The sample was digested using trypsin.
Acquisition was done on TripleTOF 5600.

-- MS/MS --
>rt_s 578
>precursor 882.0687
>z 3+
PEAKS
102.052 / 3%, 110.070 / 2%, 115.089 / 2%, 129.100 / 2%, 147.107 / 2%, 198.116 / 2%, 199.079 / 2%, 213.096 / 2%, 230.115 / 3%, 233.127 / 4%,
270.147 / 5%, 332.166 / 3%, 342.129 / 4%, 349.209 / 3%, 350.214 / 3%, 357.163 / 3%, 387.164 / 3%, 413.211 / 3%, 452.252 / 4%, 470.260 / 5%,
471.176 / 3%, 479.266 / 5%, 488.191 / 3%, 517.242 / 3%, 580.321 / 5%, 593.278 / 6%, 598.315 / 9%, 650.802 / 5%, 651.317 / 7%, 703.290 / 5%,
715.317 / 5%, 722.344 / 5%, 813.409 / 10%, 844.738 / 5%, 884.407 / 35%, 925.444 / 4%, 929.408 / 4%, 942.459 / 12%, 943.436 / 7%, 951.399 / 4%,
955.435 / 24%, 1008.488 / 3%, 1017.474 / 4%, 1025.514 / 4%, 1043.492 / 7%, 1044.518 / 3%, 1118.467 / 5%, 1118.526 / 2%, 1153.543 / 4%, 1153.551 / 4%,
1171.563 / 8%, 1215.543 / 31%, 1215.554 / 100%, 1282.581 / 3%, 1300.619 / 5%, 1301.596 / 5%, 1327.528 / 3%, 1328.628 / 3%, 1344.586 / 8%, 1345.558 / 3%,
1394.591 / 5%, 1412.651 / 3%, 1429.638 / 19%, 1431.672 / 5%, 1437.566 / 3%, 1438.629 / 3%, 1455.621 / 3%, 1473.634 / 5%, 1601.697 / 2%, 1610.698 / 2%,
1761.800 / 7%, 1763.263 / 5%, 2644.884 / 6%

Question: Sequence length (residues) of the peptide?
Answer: 23 amino acid residues.

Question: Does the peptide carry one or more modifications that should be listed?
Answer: No, none.

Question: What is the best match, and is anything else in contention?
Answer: TPASLQSQETQEEPYAYQDETTK
ID confidence: confident, 98%

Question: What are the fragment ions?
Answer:
mz,ion
1215.554,y10
884.407,y7
955.435,y8
1429.638,b13
942.459,b9
813.409,b8
598.315,b6
1344.586,y11
1171.563,b11
1043.492,b10
593.278,y5
1300.619,b12
1473.634,y12
470.260,b5
270.147,b3
1153.551,b11-H2O
452.252,b5-H2O
925.444,b9-NH3
230.115,int TQ
349.209,y3
1282.581,b12-H2O
1455.621,y12-H2O
1601.697,y13